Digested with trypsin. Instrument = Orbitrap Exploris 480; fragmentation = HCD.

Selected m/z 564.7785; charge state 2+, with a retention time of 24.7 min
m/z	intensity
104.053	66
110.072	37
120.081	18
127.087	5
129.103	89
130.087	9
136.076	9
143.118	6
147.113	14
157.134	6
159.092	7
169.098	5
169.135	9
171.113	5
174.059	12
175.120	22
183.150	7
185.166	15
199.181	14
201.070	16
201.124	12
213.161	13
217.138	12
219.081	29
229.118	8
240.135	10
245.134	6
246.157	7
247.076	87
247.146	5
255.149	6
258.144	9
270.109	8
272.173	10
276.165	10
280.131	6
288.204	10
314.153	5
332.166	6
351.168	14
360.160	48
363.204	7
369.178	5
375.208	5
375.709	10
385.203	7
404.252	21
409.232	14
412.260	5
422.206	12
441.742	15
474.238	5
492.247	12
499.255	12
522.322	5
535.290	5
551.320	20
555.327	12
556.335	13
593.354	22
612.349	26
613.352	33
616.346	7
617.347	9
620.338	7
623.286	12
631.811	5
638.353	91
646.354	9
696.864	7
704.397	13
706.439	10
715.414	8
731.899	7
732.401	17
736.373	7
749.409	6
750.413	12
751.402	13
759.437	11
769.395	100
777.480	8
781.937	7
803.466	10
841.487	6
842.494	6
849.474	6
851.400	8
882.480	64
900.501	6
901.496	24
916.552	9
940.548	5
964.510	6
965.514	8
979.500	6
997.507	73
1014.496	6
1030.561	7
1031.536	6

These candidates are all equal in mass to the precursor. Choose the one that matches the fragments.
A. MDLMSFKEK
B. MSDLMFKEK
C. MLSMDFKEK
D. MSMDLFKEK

A, namely MDLMSFKEK.

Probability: 0.99
What each peak is:
- y1, 147.113
- y3, 404.252
- y4, 551.320
- y4^2+, 276.165
- y5, 638.353
- y6, 769.395
- y6^2+, 385.203
- y7, 882.480
- y7^2+, 441.742
- y8, 997.507
- y8^2+, 499.255
- b2, 247.076
- b3, 360.160
- y1-18, 129.103
- y1-17, 130.087
- y2-18, 258.144
- y5-18, 620.338
- y8-18, 979.500
- a2, 219.081
- a3, 332.166
- DL-28 internal, 201.124
- LM-28 internal, 217.138
- DL internal, 229.118
- LM internal, 245.134
- SFK internal, 363.204
- SFKE internal, 492.247
- Imm-M, 104.053
- Imm-F, 120.081